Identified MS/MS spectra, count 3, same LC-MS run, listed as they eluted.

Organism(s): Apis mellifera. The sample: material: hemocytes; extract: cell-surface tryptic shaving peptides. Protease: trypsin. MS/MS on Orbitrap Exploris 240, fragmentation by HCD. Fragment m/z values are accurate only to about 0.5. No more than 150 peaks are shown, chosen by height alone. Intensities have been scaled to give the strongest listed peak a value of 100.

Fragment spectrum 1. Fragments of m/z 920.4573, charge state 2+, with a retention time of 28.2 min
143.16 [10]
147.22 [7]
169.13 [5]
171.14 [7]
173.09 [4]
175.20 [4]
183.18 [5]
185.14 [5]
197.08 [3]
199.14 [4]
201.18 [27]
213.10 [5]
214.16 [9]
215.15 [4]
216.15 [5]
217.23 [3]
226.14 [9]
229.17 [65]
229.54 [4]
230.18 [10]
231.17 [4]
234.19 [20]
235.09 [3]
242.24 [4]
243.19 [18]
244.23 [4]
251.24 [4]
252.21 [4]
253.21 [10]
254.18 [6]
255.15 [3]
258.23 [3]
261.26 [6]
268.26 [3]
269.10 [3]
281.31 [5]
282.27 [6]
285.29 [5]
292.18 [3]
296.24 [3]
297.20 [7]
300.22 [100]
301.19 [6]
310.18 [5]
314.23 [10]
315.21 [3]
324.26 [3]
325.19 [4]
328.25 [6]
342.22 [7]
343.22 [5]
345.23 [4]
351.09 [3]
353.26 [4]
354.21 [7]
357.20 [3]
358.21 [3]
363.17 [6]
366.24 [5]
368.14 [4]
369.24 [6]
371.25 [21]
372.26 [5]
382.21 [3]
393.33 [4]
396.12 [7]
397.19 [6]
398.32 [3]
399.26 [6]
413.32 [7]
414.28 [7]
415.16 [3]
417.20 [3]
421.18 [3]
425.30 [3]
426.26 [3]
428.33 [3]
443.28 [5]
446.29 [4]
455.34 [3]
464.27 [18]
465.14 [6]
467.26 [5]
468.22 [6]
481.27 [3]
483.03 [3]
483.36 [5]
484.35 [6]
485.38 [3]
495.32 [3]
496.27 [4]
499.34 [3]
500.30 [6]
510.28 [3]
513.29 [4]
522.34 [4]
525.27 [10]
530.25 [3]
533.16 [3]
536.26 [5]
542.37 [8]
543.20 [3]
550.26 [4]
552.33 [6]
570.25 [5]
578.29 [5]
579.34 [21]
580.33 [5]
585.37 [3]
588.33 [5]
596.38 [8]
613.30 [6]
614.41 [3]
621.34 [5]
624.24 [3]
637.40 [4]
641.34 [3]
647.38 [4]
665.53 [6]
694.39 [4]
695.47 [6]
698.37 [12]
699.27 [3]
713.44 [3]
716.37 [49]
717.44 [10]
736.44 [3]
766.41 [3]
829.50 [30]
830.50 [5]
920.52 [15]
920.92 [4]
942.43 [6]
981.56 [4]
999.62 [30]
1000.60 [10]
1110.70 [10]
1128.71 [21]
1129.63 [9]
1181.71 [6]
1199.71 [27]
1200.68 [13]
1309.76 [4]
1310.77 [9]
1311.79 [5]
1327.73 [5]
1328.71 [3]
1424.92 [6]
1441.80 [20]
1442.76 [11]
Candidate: VEAVNQAEGIIHDTESK
Confidence: 99%
Formula: C77H126N22O30
Calculated mass: 1838.9010 Da
Neutral mass: 1838.900 Da
Ions assigned:
300.22,b3
229.17,b2
716.37,y6
999.62,y9
829.50,y7
1199.71,y11
201.18,a2
371.25,a4
1128.71,y10
579.34,y5
234.19,y2
1441.80,y13
464.27,y4
1200.68,y11 isotope
698.37,y6-H2O
1442.76,y13 isotope
1000.60,y9 isotope
717.44,y6 isotope
1110.70,y10-H2O
1310.77,y12-NH3
1129.63,y10 isotope
147.22,y1
1181.71,y11-H2O
363.17,y3
282.27,b3-H2O
399.26,b4
465.14,y4 isotope
695.47,b7-NH3
830.50,y7 isotope
580.33,y5 isotope
1327.73,y12
1311.79,y12-NH3 isotope
496.27,b5-NH3
1309.76,y12-H2O
345.23,y3-H2O
694.39,b7-H2O
981.56,y9-H2O
446.29,y4-H2O
513.29,b5
641.34,b6
495.32,b5-H2O
1328.71,y12 isotope

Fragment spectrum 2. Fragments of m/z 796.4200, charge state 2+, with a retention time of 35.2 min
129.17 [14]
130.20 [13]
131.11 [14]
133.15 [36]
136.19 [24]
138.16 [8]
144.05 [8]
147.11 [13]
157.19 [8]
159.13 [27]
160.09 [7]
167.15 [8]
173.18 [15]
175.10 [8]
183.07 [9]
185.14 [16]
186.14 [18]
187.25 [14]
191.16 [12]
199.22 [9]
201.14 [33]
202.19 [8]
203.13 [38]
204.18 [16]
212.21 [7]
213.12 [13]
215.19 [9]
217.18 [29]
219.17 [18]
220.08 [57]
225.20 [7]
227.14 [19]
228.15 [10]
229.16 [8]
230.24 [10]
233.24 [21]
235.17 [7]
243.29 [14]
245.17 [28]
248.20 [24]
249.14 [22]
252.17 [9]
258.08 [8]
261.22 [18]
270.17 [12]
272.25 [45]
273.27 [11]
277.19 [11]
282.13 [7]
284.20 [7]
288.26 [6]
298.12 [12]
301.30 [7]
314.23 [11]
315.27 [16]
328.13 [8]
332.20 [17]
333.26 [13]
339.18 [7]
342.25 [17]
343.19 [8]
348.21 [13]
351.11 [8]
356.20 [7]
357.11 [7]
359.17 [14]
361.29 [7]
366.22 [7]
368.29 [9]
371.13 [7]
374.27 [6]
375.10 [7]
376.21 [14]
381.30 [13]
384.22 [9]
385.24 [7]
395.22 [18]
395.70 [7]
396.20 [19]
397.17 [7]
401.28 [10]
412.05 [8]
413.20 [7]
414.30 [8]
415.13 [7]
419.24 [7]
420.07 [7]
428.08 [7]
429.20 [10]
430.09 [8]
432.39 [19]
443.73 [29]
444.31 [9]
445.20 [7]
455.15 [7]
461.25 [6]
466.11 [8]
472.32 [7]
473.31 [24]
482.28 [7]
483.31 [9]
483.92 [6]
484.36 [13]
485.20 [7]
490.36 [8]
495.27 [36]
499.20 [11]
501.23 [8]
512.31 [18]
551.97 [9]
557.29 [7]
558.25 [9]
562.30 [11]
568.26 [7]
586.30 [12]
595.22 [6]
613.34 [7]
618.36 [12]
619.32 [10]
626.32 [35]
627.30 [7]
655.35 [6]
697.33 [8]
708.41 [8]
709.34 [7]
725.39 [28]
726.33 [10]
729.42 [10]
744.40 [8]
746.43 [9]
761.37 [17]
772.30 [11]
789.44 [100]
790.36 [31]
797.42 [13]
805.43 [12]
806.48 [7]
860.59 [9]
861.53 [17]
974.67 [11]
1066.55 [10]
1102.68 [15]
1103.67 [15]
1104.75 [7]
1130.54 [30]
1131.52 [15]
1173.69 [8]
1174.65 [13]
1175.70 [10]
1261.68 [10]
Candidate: SALFAEINQGEAITK
Confidence: 90%
Formula: C70H114N18O24
Calculated mass: 1590.8253 Da
Neutral mass: 1590.825 Da
Ions assigned:
272.25,b3
159.13,b2
248.20,y2
432.39,y4
1102.68,y10
131.11,a2
129.17,y1-H2O
147.11,y1
618.36,y6
974.67,b9
230.24,y2-H2O
401.28,b4-H2O
860.59,y8
746.43,y7
551.97,y10^2+
414.30,y4-H2O
490.36,b5
1173.69,y11
361.29,y3
472.32,b5-H2O
419.24,b4

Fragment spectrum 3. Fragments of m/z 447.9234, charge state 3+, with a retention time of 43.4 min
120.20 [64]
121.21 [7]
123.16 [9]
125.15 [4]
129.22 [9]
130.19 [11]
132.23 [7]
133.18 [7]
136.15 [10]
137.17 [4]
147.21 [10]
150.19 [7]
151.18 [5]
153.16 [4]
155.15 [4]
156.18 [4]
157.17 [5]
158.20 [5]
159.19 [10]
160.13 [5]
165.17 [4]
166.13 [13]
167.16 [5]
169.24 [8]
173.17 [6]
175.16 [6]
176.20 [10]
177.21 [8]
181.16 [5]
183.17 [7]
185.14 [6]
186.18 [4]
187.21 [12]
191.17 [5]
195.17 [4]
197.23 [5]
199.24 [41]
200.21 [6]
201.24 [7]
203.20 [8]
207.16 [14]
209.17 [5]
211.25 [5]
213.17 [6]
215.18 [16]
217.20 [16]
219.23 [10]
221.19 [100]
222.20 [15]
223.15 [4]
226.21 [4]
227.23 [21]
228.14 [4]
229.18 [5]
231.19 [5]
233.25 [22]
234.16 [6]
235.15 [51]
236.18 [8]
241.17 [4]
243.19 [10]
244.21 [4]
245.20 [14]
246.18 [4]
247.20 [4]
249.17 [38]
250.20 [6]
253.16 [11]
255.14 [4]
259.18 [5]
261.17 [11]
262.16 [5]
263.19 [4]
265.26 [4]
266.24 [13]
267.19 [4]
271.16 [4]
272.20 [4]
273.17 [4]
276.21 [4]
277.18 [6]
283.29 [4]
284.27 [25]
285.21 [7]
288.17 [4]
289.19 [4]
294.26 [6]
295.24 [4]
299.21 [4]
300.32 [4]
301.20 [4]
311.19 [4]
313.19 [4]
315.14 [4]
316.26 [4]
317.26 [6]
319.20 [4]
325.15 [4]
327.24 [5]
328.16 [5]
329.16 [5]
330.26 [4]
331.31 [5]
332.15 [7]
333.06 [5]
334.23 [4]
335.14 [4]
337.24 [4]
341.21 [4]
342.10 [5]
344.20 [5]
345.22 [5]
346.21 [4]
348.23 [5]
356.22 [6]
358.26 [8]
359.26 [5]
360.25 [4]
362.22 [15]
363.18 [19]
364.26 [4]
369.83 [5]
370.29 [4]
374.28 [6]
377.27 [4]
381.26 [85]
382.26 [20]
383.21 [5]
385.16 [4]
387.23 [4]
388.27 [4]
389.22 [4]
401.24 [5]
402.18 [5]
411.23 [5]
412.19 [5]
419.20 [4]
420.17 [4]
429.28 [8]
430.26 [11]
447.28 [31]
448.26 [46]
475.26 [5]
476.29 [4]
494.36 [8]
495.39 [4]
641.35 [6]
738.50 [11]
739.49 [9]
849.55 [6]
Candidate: TFIIEPFIPHK
Confidence: 99%
Formula: C67H100N14O15
Calculated mass: 1340.7493 Da
Neutral mass: 1340.748 Da
Ions assigned:
221.19,a2
381.26,y3
120.20,imm(F)
249.17,b2
284.27,y2
382.26,y3 isotope
363.18,y3-H2O
362.22,b3
266.24,y2-H2O
130.19,y1-NH3
738.50,y6
147.21,y1
129.22,y1-H2O
494.36,y4